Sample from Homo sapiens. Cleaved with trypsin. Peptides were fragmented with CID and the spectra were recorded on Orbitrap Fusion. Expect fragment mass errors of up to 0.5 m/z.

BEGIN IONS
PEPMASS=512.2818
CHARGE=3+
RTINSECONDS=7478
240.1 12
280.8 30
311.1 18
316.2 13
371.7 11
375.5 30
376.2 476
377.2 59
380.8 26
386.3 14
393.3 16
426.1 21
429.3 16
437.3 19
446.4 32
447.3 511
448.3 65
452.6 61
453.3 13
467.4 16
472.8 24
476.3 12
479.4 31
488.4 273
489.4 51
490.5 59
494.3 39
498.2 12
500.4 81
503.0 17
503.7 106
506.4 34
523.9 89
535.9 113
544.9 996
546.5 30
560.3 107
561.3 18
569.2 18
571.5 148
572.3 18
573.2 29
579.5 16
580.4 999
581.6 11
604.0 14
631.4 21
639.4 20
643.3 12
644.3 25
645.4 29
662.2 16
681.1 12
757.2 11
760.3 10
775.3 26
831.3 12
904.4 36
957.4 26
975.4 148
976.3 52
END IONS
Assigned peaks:
y_3++: 280.8
y_1: 376.2
y_1 isotope: 377.2
y_5++: 380.8
b_4-H2O: 426.1
y_2: 447.3
y_2 isotope: 448.3
b_8++: 452.6
y_7++: 472.8
b_9-H2O++: 479.4
b_9++: 488.4
b_10-H2O++: 535.9
b_10++: 544.9
y_8++: 546.5
y_3: 560.3
y_3 isotope: 561.3
b_11-H2O++: 571.5
b_5-H2O: 573.2
b_11++: 580.4
y_4: 631.4
y_10++: 639.4
b_6-H2O: 644.3
b_6: 662.2
b_7: 775.3
b_8: 904.4
b_9-H2O: 957.4
b_9: 975.4
b_9 isotope: 976.3
Proposed sequence: EQADFAIEALAK[TMT6plex] (confidence 0.80); else EQADFALEALAK[TMT6plex] (confidence 0.15)
Observed mass: 1533.824 Da